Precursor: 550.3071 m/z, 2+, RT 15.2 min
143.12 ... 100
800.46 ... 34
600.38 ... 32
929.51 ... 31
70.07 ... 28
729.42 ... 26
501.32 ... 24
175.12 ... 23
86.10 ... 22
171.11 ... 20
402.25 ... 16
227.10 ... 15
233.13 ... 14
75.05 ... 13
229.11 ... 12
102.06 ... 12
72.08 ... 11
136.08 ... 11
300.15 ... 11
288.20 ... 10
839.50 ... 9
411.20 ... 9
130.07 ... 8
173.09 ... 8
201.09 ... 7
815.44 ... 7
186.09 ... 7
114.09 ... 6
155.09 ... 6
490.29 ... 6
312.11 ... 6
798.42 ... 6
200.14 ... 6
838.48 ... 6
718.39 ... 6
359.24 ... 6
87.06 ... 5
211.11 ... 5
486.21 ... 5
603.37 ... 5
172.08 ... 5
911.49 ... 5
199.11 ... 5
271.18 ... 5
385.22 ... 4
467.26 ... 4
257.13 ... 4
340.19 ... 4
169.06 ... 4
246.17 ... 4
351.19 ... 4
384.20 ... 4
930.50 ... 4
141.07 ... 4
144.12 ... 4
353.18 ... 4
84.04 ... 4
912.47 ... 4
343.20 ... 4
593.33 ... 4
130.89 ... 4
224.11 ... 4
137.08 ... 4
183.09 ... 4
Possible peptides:
1) GIEAEVVNLR (very strong, 99%)
Modifications: none | Mass error: -3.3 ppm | Intensity explained: 60% | Bond coverage: 8 of 9 | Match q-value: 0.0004 | Protein: Pyruvate dehydrogenase E1 component subunit beta (LOC412522, A0A7M7RBA3) | Taxon: Apis mellifera | Cleavage: one end was not made by the enzyme | Order taken from the database: G1-I2
Assignments: 72.08 is imm. V, 84.04 is imm. E-18, 86.10 is imm. L/I, 102.06 is imm. E, 143.12 is a2, 144.12 is a2 isotope, 171.11 is b2, 173.09 is int(EA-28), 175.12 is y1, 201.09 is int(EA), 271.18 is y2-17, 288.20 is y2, 300.15 is b3, 353.18 is b4-18, 385.22 is y3-17, 402.25 is y3, 501.32 is y4, 600.38 is y5, 729.42 is y6, 800.46 is y7, 911.49 is y8-18, 912.47 is y8-17, 929.51 is y8

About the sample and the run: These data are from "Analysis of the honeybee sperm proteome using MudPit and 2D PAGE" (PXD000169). The origin of the sample is Apis mellifera. The sample: material: sperm; time: adult male, 2-3 weeks after emergence; method: MudPIT, strong cation exchange then C18, Agilent QTOF. enzyme=trypsin.